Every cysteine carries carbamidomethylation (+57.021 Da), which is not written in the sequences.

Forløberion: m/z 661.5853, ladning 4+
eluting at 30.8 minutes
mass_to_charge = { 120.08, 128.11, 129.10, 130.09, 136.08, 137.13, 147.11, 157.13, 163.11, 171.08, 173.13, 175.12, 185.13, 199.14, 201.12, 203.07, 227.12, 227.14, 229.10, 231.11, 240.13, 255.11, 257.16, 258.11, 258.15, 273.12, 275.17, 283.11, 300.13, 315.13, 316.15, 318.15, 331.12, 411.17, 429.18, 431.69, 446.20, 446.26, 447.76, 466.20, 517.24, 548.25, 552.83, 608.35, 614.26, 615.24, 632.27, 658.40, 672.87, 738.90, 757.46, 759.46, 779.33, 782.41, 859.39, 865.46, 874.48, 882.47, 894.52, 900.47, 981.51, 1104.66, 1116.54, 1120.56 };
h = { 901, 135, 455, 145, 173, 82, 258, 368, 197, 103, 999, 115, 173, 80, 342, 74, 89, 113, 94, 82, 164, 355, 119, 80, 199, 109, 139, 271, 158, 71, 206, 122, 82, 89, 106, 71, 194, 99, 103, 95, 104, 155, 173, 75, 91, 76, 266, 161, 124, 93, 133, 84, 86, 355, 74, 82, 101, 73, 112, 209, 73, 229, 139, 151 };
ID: [+42.0106]-QFQADFTSLSDQEPLHVAQALQK [highly likely]
Calculated mass: 2642.2976 Da
Share of listed intensity explained: 67%
Cleavages seen: 14 of 22
Species: Homo sapiens
Residues the ladder does not order: S8-L9, D11-E13, P14-L15, V17-L21
Fragment assignments: imm. F = 120.08; y1-H2O = 129.10; y1-NH3 = 130.09; y1 = 147.11; int(AL-CO) = 157.13; b1 = 171.08; int(SL-CO) = 173.13; int(AL) = 185.13; int(SL) = 201.12; int(SD) = 203.07; y2-H2O = 257.16; int(QE) = 258.11; y2-NH3 = 258.15; y2 = 275.17; b2-H2O = 300.13; int(QAD) = 315.13; int(LSD) = 316.15; b2 = 318.15; int(SDQ) = 331.12; b3-NH3 = 429.18; b3 = 446.20; y8++ = 447.76; b4 = 517.24; y10++ = 552.83; y11-H2O++ = 608.35; b5-H2O = 614.26; b5-NH3 = 615.24; b5 = 632.27; y12-NH3++ = 672.87; y13++ = 738.90; y7 = 757.46; b6 = 779.33; y14++ = 782.41; y16++ = 882.47; y8 = 894.52; y10 = 1104.66

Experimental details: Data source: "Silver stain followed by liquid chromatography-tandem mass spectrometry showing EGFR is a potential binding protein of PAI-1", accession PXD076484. The sample under study is from Homo sapiens. Recorded for this sample: strain: Panc-1; material: pancreatic ductal adenocarcinoma cells; treatment: pull-down with bait Flag-PAI-1; extract: anti-Flag immunoprecipitate. The protein sample was treated with trypsin for digestion. Mass spectrometer: Q Exactive Plus. Fragmentation method: HCD.